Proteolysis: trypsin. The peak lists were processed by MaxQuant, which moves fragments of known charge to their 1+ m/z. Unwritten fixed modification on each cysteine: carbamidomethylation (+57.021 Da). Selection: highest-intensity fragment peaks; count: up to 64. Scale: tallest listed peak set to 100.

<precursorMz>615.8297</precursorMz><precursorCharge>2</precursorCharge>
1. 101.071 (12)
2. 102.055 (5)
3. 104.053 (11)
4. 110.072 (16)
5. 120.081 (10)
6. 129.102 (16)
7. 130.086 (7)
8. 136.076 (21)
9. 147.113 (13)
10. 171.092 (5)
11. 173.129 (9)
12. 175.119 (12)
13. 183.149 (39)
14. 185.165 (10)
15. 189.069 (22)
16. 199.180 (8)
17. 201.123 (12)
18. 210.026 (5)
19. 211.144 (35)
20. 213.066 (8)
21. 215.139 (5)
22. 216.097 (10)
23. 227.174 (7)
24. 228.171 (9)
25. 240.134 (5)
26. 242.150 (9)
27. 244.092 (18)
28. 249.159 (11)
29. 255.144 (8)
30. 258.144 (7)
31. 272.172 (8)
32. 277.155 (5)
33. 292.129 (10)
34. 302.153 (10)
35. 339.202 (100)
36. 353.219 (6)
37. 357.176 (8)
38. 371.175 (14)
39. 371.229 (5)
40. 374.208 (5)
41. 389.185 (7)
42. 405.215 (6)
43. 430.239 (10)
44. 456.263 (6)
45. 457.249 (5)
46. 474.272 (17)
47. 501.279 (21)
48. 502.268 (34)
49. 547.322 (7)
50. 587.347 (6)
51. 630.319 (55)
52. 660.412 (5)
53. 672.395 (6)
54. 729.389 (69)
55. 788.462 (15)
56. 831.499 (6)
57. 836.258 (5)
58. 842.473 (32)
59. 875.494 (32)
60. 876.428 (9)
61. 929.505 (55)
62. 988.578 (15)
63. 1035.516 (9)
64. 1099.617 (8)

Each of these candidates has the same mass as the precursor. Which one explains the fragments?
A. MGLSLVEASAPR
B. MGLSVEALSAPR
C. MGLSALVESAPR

Answer A: MGLSLVEASAPR. Matched b and y ions by option: 13 for A, 9 for B and 9 for C.

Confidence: confident
Assignments: 175.119: y_1 | 272.172: y_2 | 430.239: y_4 | 501.279: y_5 | 630.319: y_6 | 729.389: y_7 | 842.473: y_8 | 929.505: y_9 | 1099.617: y_11 | 189.069: b_2 | 302.153: b_3 | 389.185: b_4 | 502.268: b_5 | 255.144: y_2-17 | 371.175: b_4-18 | 474.272: a_5 | 240.134: internal-GLS-18 | 258.144: internal-GLS | 371.229: internal-GLSL | 102.055: imm(E) | 104.053: imm(M)